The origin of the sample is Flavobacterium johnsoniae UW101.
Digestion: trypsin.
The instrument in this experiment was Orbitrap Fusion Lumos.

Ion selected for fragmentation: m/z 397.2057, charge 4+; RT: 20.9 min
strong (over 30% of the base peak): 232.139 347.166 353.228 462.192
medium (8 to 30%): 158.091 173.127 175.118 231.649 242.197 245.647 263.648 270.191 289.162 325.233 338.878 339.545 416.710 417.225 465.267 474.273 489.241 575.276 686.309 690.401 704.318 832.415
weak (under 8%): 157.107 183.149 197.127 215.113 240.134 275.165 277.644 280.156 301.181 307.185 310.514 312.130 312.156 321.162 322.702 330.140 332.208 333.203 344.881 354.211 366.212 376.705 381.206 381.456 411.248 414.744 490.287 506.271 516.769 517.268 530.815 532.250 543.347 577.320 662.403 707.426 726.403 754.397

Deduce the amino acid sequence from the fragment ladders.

With m/z 397.2057 and charge 4+, the precursor has a neutral mass of 1584.794 Da.

Start at 19.018 (water plus a proton) and follow the y series from the C-terminus:
y1 175.118: +156.100 = R
y2 232.139: +57.021 = G
y3 347.166: +115.027 = D
y4 462.192: +115.026 = D
y5 575.276: +113.084 = L/I
y6 704.318: +129.042 = E
y7 832.415: +128.097 = K
Step from the final y ion to the whole peptide (MH+): 753.39 = an unassigned stretch

From the N-terminus, the b series, with one proton (1.007) as its origin:
b2 270.191: +269.184 = a gap that could be L/I + R
b3 417.225: +147.034 = M(+15.99)
b ion 754.397: +337.172 = an unassigned stretch

Partial sequence: [gap 269.184]M[Oxidation][gap 337.172]KELDDGR. Mass does not tell L from I, so L stands for either.

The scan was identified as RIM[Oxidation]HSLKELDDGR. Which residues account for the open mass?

269.184: RI, 269.185 by calculation
337.172: HSL, 337.175 by calculation
Whole peptide: calculated 1584.804 Da, measured 1584.794.

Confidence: secure
Labelled peaks:
* 175.118 = y1
* 232.139 = y2
* 347.166 = y3
* 462.192 = y4
* 575.276 = y5
* 704.318 = y6
* 832.415 = y7
* 416.710 = y7^2+
* 516.769 = y9^2+
* 270.191 = b2
* 417.225 = b3
* 277.644 = b4^2+
* 321.162 = b5^2+
* 754.397 = b6
* 506.271 = b8^2+
* 157.107 = y1-H2O
* 158.091 = y1-NH3
* 215.113 = y2-NH3
* 330.140 = y3-NH3
* 686.309 = y6-H2O
* 353.228 = b3-CH4SO
* 490.287 = b4-CH4SO
* 577.320 = b5-CH4SO
* 312.156 = b5-H2O^2+
* 690.401 = b6-CH4SO
* 242.197 = a2
* 726.403 = a6
* 381.206 = precursor-CH4SO^4+
* 381.456 = precursor-CH4SO^4+ isotope
* 517.268 = y9^2+ isotope